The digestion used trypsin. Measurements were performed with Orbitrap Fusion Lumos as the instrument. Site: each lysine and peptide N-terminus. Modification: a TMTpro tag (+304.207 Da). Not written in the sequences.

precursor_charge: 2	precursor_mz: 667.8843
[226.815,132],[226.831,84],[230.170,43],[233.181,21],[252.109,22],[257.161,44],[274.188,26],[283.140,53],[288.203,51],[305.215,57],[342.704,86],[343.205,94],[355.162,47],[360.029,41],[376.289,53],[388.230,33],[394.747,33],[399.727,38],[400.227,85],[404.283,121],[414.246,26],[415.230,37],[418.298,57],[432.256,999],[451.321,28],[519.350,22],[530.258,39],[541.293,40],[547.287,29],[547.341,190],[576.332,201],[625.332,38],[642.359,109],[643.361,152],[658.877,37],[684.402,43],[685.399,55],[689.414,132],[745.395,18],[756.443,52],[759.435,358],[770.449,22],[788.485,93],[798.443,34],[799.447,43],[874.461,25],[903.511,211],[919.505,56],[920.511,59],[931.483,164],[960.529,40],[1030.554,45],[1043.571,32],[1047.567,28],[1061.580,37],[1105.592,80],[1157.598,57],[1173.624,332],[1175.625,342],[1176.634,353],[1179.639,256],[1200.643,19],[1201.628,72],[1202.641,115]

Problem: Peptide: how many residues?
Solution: The peptide has 10 residues.

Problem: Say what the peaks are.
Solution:
m/z 274.188: y(2) +VR
m/z 432.256: y(4) +GT
m/z 547.287: y(5) +D
m/z 759.435: y(7) +LV
m/z 874.461: y(8) +D
m/z 931.483: y(9) +G
m/z 404.283: b(1) +V
m/z 576.332: b(3) +GD
m/z 689.414: b(4) +L
m/z 788.485: b(5) +V
m/z 903.511: b(6) +D
m/z 960.529: b(7) +G
m/z 1061.580: b(8) +T
m/z 257.161: y(2)-NH3
m/z 414.246: y(4)-H2O
m/z 415.230: y(4)-NH3
m/z 530.258: y(5)-NH3
m/z 1043.571: b(8)-H2O
m/z 376.289: a(1)
m/z 658.877: prec-H2O++
m/z 305.215: cleaved tag

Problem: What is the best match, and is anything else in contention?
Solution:
- VGDLVDGTVR (99%)
Looks chimeric with: LEHNPGQYIPQELR, 3+, precursor 666.70. Ions: y(2) 288.203, b(2) 547.341, y(5) 642.359, b(3) 684.402, b(4) 798.443, y(10) 1200.643